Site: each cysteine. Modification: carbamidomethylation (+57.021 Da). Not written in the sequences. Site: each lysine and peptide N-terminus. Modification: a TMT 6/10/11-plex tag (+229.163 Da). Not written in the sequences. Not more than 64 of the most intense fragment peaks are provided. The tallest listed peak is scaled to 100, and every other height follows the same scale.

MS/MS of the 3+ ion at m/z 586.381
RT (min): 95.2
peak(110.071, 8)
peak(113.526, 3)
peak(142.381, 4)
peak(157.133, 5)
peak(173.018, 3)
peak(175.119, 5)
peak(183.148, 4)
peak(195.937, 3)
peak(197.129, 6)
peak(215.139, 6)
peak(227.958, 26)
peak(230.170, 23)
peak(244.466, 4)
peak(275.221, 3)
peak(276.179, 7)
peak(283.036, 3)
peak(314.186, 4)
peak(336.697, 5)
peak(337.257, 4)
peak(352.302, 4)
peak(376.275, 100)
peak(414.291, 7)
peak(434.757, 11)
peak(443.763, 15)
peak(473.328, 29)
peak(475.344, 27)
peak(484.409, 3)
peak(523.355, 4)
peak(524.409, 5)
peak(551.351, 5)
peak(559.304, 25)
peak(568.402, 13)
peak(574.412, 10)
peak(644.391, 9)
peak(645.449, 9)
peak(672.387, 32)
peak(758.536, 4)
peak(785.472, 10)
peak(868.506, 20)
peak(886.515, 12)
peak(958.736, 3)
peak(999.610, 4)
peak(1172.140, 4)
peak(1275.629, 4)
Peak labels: 197.129 int IT-H2O; 215.139 int IT; 230.170 cleaved tag; 376.275 y1; 475.344 y2; 559.304 b4; 574.412 y3; 644.391 a5; 645.449 y4; 672.387 b5; 758.536 y5; 785.472 b6; 868.506 b7-H2O; 886.515 b7; 999.610 b8
Sequence: GGTNIITLLAVVK [confident]
Mods: only the fixed ones; Chemical formula: C75[13C]8H147N17[15N]2O21; Calculated monoisotopic mass: 1756.1228 Da; Share of listed intensity explained: 60%; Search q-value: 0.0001; Protein match: Casein kinase II subunit alpha (CkIIalpha, P08181); Protein's organism: Drosophila melanogaster; Order not shown by the fragments: G1-N4

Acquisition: Origin (species): Drosophila melanogaster. Sample details: material: embryos; time: 18-24 h after egg laying; extract: anti-HA immunoprecipitation; mixed conditions: BRWD3-HA IP and Oregon-R control IP, 3 replicates each. Protease used: trypsin. Instrument and fragmentation method: Orbitrap Fusion, HCD.